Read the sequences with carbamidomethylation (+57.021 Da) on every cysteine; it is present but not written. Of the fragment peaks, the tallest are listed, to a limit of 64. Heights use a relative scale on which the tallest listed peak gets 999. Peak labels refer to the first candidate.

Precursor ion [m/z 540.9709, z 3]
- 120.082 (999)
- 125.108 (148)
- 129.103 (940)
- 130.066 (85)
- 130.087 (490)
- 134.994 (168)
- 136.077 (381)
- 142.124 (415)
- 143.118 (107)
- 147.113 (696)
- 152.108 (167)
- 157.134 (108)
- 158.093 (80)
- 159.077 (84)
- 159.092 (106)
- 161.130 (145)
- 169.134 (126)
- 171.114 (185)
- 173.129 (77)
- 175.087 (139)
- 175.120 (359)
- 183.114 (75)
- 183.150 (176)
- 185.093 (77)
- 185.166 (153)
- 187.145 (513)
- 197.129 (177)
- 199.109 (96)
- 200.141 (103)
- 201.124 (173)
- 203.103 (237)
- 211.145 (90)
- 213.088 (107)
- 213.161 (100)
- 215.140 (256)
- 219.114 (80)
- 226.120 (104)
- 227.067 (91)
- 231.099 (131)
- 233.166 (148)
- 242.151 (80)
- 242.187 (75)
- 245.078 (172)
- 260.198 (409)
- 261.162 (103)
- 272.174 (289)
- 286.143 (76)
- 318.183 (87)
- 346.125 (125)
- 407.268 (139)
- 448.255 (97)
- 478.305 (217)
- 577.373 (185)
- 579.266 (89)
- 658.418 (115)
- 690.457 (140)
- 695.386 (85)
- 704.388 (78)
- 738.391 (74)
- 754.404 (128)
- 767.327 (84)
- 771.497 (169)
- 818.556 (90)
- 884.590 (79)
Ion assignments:
120.082: Imm-F
129.103: y1-H2O
130.087: y1-NH3
147.113: y1
187.145: a2
197.129: b2-H2O
215.140: b2
242.187: y2-H2O
260.198: y2
318.183: int VAF
346.125: int TED
407.268: y3
478.305: y4
577.373: y5
690.457: y6
754.404: y13(2+)
818.556: y7
Peptide: LTEDETNKIVAFLK
P(correct): 99%
Runners-up: nothing close
Modified residues: none
Chemical formula: C73H121N17O24
Precursor mass error: +8.5 ppm
Explained intensity: 47%
Bond coverage: 9 of 13
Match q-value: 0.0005
From protein: Cytochrome c551 peroxidase (yhjA, Q1PZY5)
Location: 310-323
Measured neutral mass: 1619.891 Da

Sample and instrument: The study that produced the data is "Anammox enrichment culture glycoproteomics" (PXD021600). Species in the dataset: Candidatus Kuenenia stuttgartensis and Candidatus Brocadia sapporoensis. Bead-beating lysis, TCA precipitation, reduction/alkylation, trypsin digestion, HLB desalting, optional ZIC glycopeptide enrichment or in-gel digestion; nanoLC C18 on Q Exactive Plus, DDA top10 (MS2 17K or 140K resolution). Conditions of this sample: material: enrichment culture biomass. Enzymatic digestion was performed using trypsin. Method used for fragmentation: HCD.